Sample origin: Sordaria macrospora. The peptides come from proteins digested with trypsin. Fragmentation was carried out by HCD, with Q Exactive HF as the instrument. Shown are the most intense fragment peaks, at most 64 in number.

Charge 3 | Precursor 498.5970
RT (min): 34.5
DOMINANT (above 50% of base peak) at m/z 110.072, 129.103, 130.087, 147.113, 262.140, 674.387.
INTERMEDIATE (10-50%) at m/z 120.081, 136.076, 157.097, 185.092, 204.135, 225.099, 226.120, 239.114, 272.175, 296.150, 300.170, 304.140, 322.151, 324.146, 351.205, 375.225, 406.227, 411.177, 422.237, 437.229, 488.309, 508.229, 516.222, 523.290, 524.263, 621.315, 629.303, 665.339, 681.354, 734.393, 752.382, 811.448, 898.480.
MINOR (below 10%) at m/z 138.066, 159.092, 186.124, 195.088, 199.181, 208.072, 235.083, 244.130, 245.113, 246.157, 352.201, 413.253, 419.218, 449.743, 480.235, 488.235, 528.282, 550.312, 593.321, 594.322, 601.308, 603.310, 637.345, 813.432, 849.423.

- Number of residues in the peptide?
  Its length is 15 residues.

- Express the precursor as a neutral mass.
  Computed: 1492.769 Da. Method: (m/z − 1.00728) × 3.

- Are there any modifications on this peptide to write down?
  No, nothing to report.

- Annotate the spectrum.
  147.113 y1 +K | 204.135 y2 +G | 351.205 y3 +F | 422.237 y4 +A | 523.290 y5 +T | 594.322 y6 +A | 681.354 y7 +S | 752.382 y8 +A | 406.227 y12+++ | 516.222 b5 | 629.303 b6 +I | 813.432 b8 +LA | 129.103 y1-H2O | 130.087 y1-NH3 | 186.124 y2-H2O | 734.393 y8-H2O | 665.339 b14-H2O++ | 601.308 a6 | 226.120 internal ATA-H2O | 244.130 internal ATA | 352.201 internal THI | 110.072 H immonium | 120.081 F immonium | 136.076 Y immonium

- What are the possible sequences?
  GGYTHILASATAFGK
P(correct): 0.99